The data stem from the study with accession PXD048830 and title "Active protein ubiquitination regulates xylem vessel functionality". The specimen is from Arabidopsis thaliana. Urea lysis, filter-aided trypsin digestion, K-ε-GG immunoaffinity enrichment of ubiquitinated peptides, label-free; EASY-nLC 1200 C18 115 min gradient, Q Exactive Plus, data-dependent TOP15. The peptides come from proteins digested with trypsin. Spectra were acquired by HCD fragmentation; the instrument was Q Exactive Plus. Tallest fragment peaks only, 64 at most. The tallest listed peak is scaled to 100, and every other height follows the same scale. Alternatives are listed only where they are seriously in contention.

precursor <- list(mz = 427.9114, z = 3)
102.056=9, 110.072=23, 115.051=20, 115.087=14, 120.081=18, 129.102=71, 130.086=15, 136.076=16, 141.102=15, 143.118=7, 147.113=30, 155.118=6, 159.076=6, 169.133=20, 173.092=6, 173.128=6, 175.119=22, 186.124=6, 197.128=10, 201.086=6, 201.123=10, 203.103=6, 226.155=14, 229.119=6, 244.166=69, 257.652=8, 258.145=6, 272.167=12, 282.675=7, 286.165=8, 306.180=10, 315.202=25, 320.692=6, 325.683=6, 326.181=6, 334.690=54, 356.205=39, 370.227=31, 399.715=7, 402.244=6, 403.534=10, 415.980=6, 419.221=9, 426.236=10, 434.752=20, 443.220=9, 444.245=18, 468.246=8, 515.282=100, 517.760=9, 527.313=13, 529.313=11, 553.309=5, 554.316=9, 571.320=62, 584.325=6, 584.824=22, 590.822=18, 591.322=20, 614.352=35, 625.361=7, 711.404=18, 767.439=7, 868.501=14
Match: K(+114.04)KEAPVAEAPK - tentative; or KK(+114.04)EAPVAEAPK - tentative
Protein's organism: Arabidopsis thaliana
Measured neutral mass: 1280.712 Da
Interpreted peaks (top candidate): 102.06 immonium E; 129.10 y1-H2O; 130.09 y1-NH3; 147.11 y1; 169.13 int(PV-CO); 173.09 int(EA-CO); 186.12 b2 2+; 197.13 int(PV); 201.09 int(EA); 226.16 y2-H2O; 244.17 y2; 258.15 y5 2+; 286.17 b4 2+; 315.20 y3; 325.68 b5-H2O 2+; 334.69 b5 2+; 356.21 y7 2+; 426.24 y4-H2O; 444.25 y4; 468.25 int(PVAEA); 515.28 y5; 553.31 b4-H2O; 571.32 b4; 614.35 y6; 711.40 y7; 767.44 b6